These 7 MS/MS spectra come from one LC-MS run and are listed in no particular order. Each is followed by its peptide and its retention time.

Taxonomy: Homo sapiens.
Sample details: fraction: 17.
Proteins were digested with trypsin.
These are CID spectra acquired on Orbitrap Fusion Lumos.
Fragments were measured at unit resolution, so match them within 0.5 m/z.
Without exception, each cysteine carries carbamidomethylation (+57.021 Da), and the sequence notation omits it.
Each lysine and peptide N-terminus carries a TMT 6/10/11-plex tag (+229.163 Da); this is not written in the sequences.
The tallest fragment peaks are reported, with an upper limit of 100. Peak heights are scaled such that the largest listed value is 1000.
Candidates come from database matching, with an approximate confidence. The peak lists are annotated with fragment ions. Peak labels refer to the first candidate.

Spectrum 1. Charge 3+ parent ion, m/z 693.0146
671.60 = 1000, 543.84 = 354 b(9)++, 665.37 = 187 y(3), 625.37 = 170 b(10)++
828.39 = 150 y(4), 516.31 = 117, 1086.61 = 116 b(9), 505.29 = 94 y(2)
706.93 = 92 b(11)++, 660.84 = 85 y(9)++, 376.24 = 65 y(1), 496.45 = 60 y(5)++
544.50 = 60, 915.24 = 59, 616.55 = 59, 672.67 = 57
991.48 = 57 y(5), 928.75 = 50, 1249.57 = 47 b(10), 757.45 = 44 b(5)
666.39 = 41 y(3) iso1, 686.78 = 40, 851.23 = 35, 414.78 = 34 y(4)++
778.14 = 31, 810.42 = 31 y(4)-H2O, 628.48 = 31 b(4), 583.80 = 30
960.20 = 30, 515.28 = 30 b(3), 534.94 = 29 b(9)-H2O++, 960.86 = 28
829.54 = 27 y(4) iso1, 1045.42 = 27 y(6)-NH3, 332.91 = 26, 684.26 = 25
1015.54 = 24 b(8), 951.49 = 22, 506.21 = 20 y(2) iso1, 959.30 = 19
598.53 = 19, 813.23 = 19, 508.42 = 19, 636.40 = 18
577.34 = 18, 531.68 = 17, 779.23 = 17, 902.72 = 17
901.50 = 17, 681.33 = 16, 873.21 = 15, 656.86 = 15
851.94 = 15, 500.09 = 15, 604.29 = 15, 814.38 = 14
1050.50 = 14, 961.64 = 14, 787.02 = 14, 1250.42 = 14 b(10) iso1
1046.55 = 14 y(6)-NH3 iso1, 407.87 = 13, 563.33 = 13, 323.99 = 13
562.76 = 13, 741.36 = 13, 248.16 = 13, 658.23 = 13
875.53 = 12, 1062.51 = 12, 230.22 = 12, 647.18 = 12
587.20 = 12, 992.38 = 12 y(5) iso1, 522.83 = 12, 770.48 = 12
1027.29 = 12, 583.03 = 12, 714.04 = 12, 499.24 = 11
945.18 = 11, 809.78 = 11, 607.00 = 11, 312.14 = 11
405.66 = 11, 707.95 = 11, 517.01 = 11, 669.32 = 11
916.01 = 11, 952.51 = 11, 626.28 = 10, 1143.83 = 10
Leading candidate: GEVLEGSNAYYCEK (99%)
tR = 65.6 min

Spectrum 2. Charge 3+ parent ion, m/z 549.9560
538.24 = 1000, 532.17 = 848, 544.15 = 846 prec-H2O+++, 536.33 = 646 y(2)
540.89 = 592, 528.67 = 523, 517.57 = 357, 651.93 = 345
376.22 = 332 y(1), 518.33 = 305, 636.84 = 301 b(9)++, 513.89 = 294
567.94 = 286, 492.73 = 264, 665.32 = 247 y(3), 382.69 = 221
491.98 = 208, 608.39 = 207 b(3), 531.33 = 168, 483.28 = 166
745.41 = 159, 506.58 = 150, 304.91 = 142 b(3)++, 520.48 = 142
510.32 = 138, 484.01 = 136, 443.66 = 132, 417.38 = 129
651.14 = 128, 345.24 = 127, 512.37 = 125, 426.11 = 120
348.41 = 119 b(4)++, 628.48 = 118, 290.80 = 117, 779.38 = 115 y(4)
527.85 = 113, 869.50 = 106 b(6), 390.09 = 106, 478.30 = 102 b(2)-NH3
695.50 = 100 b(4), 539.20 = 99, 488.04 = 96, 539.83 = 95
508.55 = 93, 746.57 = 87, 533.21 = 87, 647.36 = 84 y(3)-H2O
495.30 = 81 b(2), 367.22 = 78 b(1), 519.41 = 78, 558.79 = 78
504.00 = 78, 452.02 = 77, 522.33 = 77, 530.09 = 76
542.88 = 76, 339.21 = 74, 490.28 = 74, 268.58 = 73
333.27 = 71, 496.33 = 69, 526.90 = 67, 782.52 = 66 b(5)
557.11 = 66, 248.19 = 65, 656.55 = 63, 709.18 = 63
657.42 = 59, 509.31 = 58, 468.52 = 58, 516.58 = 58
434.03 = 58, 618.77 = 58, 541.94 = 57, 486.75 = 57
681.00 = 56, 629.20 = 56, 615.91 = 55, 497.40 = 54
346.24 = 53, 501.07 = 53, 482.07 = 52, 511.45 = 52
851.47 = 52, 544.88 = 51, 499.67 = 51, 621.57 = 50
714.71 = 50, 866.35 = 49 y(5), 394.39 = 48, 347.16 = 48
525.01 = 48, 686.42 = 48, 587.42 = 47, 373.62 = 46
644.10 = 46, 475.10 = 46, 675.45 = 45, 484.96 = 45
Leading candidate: HQISSSNECK (99%)
tR = 17.7 min

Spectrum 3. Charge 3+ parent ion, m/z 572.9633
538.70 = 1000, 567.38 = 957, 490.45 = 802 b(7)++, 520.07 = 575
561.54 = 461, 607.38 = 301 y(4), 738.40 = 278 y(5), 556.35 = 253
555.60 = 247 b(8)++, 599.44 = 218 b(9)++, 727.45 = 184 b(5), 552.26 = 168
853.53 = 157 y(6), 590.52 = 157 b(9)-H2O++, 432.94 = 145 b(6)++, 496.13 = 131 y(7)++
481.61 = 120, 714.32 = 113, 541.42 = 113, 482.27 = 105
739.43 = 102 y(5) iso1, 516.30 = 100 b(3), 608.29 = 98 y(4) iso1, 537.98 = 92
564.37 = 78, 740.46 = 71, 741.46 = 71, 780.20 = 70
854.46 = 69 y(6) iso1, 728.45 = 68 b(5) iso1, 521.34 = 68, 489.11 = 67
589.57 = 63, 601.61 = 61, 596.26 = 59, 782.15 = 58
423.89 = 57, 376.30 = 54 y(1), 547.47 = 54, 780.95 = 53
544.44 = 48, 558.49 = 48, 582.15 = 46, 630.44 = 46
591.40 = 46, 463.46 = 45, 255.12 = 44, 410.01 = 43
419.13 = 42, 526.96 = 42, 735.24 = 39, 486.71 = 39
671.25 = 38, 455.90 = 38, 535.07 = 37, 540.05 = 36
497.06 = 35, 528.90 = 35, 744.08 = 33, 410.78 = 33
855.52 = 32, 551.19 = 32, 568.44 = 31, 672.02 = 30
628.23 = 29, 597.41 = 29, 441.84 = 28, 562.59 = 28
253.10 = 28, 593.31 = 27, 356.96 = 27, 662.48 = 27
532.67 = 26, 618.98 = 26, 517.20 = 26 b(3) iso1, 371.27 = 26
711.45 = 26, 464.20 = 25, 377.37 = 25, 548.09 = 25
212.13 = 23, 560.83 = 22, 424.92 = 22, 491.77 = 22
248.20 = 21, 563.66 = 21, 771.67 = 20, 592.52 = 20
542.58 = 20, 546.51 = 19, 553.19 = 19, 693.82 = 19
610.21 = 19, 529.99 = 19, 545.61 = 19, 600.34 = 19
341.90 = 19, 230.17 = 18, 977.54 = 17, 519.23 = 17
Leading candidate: TANPNHDMSGSK (99%)
tR = 22.7 min

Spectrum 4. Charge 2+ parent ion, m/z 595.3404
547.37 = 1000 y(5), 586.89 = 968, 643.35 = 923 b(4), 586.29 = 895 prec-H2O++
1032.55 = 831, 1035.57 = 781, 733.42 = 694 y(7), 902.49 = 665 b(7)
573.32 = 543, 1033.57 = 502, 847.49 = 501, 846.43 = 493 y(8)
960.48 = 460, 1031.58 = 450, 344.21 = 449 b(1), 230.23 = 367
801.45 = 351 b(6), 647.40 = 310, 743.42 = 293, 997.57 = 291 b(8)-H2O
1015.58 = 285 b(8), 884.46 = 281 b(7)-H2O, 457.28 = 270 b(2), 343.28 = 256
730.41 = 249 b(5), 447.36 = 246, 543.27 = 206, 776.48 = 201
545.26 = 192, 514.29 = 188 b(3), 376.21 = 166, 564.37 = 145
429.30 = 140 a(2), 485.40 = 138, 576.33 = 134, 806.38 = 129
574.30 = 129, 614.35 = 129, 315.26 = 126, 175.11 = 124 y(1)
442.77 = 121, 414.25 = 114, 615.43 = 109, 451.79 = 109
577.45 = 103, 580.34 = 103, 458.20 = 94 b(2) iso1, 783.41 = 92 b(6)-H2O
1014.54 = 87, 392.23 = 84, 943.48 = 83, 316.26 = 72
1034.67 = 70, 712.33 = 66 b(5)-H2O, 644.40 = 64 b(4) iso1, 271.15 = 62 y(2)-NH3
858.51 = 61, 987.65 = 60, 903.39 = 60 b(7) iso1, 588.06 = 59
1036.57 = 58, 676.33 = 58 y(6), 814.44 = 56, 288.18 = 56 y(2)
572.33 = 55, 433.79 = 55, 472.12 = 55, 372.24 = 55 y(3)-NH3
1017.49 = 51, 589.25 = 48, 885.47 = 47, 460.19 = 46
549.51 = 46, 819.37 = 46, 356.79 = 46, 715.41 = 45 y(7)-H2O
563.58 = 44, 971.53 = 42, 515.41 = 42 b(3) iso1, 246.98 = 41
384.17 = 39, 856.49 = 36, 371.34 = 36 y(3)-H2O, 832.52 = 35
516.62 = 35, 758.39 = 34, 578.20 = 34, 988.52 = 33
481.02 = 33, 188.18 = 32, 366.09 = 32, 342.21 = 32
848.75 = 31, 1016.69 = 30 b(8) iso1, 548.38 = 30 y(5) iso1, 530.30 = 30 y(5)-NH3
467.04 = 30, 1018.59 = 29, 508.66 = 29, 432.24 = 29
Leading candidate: NLGESATLR (99%)
tR = 40.5 min

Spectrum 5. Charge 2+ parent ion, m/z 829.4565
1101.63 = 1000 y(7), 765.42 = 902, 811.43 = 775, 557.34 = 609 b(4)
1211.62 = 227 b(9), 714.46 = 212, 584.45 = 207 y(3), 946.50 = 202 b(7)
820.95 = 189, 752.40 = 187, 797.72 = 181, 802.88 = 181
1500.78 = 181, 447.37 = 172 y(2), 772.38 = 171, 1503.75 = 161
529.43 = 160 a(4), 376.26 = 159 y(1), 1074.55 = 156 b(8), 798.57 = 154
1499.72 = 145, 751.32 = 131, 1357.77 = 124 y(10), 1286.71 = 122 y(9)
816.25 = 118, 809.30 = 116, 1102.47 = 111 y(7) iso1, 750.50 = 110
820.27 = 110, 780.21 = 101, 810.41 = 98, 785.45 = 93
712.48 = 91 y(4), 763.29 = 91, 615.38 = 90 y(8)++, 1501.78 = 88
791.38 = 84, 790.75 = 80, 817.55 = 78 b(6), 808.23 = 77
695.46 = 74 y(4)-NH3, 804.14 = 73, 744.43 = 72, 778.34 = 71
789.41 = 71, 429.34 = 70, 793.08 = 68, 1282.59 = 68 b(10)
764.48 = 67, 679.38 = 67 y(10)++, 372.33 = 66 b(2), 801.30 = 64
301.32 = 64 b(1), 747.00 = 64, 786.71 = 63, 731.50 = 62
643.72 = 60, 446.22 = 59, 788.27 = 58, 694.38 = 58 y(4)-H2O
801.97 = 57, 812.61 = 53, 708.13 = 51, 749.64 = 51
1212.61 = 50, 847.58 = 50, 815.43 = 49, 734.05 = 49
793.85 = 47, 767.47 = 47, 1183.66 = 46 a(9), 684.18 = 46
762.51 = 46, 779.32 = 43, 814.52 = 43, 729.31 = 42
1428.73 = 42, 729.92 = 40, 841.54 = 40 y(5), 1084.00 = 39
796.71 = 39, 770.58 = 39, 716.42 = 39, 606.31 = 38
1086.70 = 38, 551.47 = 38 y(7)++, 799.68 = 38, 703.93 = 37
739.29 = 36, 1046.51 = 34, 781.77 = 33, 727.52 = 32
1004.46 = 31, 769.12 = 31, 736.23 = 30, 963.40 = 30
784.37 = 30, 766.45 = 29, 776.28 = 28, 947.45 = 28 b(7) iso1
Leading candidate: AAGQPYEQHAK (99%)
tR = 25.0 min

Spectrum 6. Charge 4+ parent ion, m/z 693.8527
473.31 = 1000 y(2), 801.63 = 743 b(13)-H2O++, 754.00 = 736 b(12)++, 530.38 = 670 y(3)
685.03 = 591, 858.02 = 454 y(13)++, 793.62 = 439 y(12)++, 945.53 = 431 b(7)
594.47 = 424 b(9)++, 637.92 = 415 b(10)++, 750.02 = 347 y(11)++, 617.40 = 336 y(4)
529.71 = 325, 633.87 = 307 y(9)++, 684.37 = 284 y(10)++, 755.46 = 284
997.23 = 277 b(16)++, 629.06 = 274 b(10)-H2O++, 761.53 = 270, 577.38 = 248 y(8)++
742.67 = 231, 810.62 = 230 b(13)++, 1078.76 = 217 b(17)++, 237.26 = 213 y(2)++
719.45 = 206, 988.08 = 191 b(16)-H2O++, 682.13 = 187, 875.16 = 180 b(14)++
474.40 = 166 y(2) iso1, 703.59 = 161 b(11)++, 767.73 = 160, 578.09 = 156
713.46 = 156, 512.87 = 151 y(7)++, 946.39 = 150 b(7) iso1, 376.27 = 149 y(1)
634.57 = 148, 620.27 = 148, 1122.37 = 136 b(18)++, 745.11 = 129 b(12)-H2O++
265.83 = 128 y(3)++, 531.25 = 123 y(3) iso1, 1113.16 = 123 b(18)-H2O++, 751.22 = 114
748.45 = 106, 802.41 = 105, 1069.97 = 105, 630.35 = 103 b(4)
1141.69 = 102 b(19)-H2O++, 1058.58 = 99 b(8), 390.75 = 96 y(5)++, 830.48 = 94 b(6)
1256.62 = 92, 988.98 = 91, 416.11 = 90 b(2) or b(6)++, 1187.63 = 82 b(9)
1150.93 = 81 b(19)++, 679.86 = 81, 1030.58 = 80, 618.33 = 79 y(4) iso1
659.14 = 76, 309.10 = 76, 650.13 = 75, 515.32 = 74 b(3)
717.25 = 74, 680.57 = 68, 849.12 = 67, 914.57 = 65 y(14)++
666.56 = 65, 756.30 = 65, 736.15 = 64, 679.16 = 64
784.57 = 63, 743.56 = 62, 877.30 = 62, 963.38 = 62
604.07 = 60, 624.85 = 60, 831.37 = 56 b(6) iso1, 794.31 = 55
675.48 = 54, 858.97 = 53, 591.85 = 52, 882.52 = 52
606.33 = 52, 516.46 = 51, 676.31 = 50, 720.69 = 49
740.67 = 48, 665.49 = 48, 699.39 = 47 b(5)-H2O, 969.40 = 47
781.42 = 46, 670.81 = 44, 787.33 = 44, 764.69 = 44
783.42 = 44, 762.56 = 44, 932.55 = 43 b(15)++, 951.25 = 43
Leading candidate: SVVDSLDIESMTIEDEYSGPK (99%)
tR = 122.5 min

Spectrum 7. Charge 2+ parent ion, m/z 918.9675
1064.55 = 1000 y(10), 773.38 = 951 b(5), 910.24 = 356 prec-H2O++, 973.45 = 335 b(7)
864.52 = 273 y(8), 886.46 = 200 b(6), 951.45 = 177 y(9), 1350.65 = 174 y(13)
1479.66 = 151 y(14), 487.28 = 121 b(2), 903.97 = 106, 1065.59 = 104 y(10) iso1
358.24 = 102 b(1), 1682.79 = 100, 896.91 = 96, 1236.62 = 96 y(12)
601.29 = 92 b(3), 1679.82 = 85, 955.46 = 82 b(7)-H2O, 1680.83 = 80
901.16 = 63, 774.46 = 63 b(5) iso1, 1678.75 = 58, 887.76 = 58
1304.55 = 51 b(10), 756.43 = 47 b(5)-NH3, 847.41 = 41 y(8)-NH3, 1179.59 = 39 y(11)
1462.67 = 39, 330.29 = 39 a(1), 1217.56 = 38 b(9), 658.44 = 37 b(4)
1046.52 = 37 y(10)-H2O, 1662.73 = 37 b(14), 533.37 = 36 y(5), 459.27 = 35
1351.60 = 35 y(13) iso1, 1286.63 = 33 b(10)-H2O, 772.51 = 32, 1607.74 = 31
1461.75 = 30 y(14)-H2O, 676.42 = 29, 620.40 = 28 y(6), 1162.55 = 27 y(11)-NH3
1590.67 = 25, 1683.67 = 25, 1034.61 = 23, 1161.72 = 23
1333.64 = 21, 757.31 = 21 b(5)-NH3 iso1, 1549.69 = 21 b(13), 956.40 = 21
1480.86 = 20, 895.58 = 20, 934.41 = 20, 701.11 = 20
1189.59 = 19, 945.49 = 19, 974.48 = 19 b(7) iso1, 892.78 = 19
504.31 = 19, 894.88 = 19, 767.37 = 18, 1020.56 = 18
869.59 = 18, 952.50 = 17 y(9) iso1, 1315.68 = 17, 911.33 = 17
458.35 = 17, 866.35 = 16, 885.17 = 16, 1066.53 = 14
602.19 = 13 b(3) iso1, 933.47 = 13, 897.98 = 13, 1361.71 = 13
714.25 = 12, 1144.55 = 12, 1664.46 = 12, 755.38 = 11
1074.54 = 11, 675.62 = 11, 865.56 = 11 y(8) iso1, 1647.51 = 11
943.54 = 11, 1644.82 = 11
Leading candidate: QENGDLSPFSGTSLR (99%)
tR = 73.0 min